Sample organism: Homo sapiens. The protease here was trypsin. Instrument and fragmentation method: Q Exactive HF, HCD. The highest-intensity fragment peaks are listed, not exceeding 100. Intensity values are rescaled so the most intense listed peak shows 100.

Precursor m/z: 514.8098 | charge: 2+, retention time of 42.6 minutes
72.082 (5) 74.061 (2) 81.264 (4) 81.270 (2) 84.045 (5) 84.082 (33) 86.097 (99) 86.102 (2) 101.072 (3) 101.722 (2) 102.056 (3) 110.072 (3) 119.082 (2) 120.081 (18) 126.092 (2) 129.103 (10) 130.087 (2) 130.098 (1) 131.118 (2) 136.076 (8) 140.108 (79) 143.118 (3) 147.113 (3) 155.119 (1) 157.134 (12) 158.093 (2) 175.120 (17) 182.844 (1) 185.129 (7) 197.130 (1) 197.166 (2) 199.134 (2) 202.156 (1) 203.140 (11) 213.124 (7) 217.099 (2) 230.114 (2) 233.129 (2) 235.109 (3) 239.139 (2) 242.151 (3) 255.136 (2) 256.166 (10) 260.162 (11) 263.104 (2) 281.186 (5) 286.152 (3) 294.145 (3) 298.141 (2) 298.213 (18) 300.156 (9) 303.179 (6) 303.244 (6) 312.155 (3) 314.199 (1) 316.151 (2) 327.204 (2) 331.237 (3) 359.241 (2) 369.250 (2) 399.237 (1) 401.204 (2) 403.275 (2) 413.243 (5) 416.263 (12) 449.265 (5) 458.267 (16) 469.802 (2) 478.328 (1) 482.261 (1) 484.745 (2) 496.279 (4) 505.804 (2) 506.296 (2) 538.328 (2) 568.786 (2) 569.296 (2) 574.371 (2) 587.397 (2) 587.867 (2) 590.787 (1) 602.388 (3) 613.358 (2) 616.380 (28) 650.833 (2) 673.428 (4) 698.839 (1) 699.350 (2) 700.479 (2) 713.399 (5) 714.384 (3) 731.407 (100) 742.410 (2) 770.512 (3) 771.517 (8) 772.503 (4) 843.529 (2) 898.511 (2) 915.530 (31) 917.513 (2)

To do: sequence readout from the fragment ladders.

The uncharged mass of the precursor at m/z 514.8098 (2+) is 1027.605 Da.

y ions: C-terminus first, starting mass water plus a proton (19.018):
y1 175.120: +156.102 = R
y2 303.179: +128.059 = Q
y3 416.263: +113.084 = L/I
y5 616.380: +200.117 = possibly L/I + S, or T + V
y6 731.407: +115.027 = D
y ion 915.530: +184.123 = possibly A + L/I
From the final y ion to the whole peptide (MH+): 113.08 = L/I

The b series goes from the N-terminus, and its starting value is a proton (1.007):
b ion 298.213: +297.206 = a gap of unknown composition
b ion 413.243: +115.030 = D
b ion 613.358: +200.115 = possibly L/I + S, or T + V
From the last b ion up to MH+ less water: 397.24 = a gap of unknown composition

That gives L[gap 184.123]D[gap 200.115]LQR; these steps do not settle the rest. L = Leu or Ile.

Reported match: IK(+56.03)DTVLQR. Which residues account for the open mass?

- K(+56.03): calculated 184.121, observed 184.123
- TV: calculated 200.116, observed 200.115
Calculated mass 1027.603 Da; observed 1027.605 Da.

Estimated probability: 90%
Assignments: [(175.120, "y1"), (303.179, "y2"), (416.263, "y3"), (616.380, "y5"), (731.407, "y6"), (915.530, "y7"), (458.267, "y7²⁺"), (298.213, "b2"), (413.243, "b3"), (613.358, "b5"), (158.093, "y1-NH3"), (286.152, "y2-NH3"), (399.237, "y3-NH3"), (713.399, "y6-H2O"), (714.384, "y6-NH3"), (898.511, "y7-NH3"), (449.265, "y7-H2O²⁺"), (281.186, "b2-NH3"), (496.279, "b4-H2O"), (505.804, "precursor-H2O²⁺"), (506.296, "precursor-NH3²⁺"), (242.151, "int. LQ"), (298.141, "int. DTV-H2O"), (300.156, "int. K(+56.03)D"), (316.151, "int. DTV"), (401.204, "int. K(+56.03)DT"), (72.082, "imm(V)"), (74.061, "imm(T)"), (84.045, "imm(Q-NH3)"), (86.097, "imm(L/I)"), (101.072, "imm(Q)")]